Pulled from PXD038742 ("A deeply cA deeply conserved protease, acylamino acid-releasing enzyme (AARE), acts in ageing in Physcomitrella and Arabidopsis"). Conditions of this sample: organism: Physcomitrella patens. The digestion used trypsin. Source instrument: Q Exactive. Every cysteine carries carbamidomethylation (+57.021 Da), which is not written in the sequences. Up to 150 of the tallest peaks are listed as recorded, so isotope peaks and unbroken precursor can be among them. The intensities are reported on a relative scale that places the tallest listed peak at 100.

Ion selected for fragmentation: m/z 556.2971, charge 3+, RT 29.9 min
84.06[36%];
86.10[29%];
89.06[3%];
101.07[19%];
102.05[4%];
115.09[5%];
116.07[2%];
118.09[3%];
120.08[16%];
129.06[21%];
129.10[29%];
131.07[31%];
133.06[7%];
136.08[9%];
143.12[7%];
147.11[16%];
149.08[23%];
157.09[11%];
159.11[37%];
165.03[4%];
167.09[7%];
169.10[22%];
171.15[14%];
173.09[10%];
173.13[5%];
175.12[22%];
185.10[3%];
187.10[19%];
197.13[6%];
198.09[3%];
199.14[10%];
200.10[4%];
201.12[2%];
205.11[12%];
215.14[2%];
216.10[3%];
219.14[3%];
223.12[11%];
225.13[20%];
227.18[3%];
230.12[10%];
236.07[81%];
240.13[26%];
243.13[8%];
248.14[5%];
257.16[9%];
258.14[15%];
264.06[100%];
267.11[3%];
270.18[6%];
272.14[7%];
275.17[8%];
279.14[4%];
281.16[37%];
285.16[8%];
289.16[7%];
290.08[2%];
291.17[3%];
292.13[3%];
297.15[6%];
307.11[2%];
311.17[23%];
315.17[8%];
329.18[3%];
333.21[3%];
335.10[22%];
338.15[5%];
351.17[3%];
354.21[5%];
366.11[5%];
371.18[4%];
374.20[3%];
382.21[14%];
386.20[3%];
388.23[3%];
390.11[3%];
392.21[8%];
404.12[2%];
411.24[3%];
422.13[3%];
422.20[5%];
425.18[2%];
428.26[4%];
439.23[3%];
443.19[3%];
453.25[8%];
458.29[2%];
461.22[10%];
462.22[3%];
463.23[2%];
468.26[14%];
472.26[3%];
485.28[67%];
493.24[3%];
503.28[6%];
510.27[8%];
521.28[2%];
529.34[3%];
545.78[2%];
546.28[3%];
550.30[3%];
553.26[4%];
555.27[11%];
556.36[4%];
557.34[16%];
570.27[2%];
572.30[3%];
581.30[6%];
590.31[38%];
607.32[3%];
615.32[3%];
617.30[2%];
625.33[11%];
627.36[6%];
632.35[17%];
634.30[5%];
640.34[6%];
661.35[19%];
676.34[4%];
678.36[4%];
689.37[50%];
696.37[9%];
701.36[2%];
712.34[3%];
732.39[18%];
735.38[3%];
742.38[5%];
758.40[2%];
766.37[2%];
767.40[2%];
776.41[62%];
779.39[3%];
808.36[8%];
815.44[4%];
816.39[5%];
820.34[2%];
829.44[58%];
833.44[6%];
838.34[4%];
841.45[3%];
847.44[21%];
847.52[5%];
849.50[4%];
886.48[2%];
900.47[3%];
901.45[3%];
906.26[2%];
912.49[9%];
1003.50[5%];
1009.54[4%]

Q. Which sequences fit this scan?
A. SVQAPAAAAAPAAPTTGSK (confident, 99%)

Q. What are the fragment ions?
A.
y1: 147.11
y3: 291.17
y4: 392.21
y6: 590.31
y7: 661.35
y8: 732.39
y9: 829.44
y10: 900.47
b3: 315.17
b4: 386.20
b7: 625.33
b8: 696.37
b9: 767.40
y1-H2O: 129.10
y4-H2O: 374.20
y6-H2O: 572.30
b2-H2O: 169.10
b3-H2O: 297.15
b7-H2O: 607.32
b8-H2O: 678.36
a2: 159.11
Q immonium: 101.07
Another precursor seems to contribute: VVAVDQAPGVR (2+, m/z 555.82): y1 175.12, b2 199.14, b3 270.18, y4 428.26, y6 627.36, y7 742.38, y8 841.45, y9 912.49